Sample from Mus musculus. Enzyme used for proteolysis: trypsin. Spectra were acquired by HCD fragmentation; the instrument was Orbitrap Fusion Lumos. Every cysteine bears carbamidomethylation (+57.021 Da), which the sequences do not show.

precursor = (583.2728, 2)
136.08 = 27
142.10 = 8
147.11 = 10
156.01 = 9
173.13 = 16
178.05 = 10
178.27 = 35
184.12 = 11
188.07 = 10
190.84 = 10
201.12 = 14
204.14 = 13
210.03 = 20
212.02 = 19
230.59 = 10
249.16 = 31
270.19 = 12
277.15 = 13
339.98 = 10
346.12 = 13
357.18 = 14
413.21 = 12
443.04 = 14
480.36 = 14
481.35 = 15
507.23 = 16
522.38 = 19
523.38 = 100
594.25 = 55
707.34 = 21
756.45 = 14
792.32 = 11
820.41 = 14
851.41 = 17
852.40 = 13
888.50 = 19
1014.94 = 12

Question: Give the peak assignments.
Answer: y_1 at 147.11, y_2 at 204.14, b_3 at 346.12, y_5 at 507.23, y_6 at 594.25, y_7 at 707.34

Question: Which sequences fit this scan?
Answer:
* ETDLLSGMDGK (99%)

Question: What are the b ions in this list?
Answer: b3.

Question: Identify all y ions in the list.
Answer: y1, y2, y5, y6 and y7.

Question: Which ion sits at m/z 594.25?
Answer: At m/z 594.25: y_6, corresponding to the last 6 residues (SGMDGK), charge 1+.